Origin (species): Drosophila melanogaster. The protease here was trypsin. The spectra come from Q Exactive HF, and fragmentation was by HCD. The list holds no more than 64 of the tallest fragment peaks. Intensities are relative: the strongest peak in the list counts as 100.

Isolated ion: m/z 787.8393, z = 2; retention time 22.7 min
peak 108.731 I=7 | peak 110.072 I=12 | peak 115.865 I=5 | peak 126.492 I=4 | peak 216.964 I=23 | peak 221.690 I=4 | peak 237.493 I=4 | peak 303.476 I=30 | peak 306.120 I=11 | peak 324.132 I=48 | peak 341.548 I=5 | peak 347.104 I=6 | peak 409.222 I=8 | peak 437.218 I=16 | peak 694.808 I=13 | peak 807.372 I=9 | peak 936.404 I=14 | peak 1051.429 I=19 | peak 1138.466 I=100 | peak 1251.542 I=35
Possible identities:
#1 GEHISDENSSESGAR: probable
Mods: none
Calculated mass: 1573.6605 Da
Precursor error: +2.3 ppm
Matched intensity: 77%
Bond coverage: 6 of 14
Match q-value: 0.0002
Neutral mass: 1573.664 Da
Order not fixed by the main ion series: G1-E2, N8-R15
What each peak is:
807.372: y8
936.404: y9
1051.429: y10
1138.466: y11
1251.542: y12
694.808: y13²⁺
324.132: b3
437.218: b4
306.120: b3-H2O
409.222: a4
110.072: H immonium